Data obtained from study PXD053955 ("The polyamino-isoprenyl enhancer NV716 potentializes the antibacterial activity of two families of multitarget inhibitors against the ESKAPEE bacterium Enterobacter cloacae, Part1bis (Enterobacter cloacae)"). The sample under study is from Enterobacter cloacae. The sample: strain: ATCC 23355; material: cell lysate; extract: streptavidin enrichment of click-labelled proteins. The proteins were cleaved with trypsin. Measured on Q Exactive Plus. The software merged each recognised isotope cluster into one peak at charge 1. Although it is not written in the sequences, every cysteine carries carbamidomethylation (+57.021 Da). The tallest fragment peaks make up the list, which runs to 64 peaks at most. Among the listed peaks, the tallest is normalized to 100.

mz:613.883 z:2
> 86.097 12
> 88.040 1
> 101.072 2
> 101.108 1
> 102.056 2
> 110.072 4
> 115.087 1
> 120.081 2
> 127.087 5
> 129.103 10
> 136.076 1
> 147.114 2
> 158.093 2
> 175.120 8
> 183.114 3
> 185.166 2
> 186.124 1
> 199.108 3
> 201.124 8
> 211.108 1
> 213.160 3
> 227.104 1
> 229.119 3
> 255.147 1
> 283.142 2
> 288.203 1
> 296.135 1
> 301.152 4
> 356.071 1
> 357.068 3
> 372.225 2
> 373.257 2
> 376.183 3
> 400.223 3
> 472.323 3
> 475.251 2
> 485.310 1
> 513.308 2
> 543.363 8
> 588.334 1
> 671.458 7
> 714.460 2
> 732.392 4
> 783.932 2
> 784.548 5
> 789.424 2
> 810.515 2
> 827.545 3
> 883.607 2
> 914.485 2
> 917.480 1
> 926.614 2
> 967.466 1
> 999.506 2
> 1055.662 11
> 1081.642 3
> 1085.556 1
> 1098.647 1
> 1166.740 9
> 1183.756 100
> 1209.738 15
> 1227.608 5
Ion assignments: y1 +R 175.120 | y3 +VV 373.257 | y4 +V 472.323 | y5 +A 543.363 | y6 +K[Carbamyl] 714.460 | y7 +L 827.545 | y8 +V 926.614 | y10 +GD 1098.647 | b2 +KG 186.124 | b3 +D 301.152 | b4 +V 400.223 | b5 +L 513.308 | y1-17 158.093 | y7-17 810.515 | y10-17 1081.642 | b3-18 283.142 | a1 101.108 | a4 372.225 | a5 485.310 | Imm-L/I 86.097 | Imm-D 88.040
Top hit: KGDVLK[Carbamyl]AVVVR (prob. 0.90)
Modifications: carbamylation on K6
Formula: C54H99N17O15
Calculated monoisotopic mass: 1225.7507 Da
Bonds covered: 9 of 10
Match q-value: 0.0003
Organism: Enterobacter cloacae
Measured neutral mass: 1225.751 Da